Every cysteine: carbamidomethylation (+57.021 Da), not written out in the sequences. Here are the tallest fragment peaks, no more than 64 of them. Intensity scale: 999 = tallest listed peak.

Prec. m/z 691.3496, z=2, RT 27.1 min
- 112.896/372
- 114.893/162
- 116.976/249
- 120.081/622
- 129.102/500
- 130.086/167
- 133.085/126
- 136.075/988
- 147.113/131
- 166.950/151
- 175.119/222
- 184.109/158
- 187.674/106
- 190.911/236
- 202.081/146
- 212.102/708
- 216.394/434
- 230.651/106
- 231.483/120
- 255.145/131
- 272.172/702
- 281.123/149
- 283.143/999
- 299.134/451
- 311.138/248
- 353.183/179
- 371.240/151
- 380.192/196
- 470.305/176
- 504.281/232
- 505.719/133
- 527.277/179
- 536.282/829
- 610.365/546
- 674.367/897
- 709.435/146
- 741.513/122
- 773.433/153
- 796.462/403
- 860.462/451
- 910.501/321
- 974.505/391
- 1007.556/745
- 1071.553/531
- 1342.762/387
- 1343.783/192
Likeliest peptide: YFPNSVGM(ox)VVPR, 0.99
Calculated mass: 1380.6860 Da
Precursor mass error: -1.0 ppm
Intensity explained: 75%
Interpreted peaks: 175.119 y1 | 272.172 y2 | 371.240 y3 | 470.305 y4 | 674.367 y6 | 773.433 y7 | 860.462 y8 | 974.505 y9 | 1071.553 y10 | 536.282 y10++ | 311.138 b2 | 255.145 y2-NH3 | 610.365 y6-CH4SO | 709.435 y7-CH4SO | 796.462 y8-CH4SO | 910.501 y9-CH4SO | 1007.556 y10-CH4SO | 504.281 y10-CH4SO++ | 527.277 y10-H2O++ | 283.143 a2 | 380.192 a3 | 184.109 PN-CO internal | 202.081 NS internal | 212.102 PN internal | 281.123 PNS-H2O internal | 299.134 PNS internal | 120.081 Imm-F | 136.075 Imm-Y

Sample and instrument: Source species: Anncaliia algerae. Enzyme: trypsin. Mass spectrometer: Q Exactive HF. Fragmentation method: HCD.